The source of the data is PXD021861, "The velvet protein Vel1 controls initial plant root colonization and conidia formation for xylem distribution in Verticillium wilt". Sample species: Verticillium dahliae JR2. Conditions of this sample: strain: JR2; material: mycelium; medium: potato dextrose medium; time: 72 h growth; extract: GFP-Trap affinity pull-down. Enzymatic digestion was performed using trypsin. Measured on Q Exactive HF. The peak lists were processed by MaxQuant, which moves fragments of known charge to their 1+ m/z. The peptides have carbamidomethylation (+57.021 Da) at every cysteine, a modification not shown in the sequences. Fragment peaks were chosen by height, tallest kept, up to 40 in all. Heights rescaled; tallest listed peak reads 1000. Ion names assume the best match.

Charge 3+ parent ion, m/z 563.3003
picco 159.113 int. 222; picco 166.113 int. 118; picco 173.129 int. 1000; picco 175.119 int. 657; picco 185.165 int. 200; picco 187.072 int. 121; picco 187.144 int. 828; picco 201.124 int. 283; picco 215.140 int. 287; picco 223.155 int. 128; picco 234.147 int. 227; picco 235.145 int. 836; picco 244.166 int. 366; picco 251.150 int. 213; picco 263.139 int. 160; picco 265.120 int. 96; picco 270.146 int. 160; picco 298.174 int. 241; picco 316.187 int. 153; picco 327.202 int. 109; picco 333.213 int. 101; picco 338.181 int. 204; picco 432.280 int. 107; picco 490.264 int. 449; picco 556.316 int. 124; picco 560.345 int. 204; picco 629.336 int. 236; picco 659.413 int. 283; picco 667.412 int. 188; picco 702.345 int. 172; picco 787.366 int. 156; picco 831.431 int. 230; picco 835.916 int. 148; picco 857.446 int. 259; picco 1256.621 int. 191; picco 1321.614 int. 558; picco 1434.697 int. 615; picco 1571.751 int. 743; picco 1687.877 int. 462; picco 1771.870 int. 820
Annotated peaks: y1 +R at 175.119, y2++ +R at 166.113, y6 at 831.431, y11 at 1434.697, b5 at 629.336, b7 +LD at 857.446, y4-NH3 at 556.316, precursor at 1687.877
Peptide matches:
1. RPFIDLDEELERR, 90%
Modified residues: none; Mass error: +6.0 ppm; Matched intensity: 21%; Bond coverage: 5 of 12; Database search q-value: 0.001; Residues whose order the peaks leave open: R1-P2, F3-D5, L6-D7, E8-E11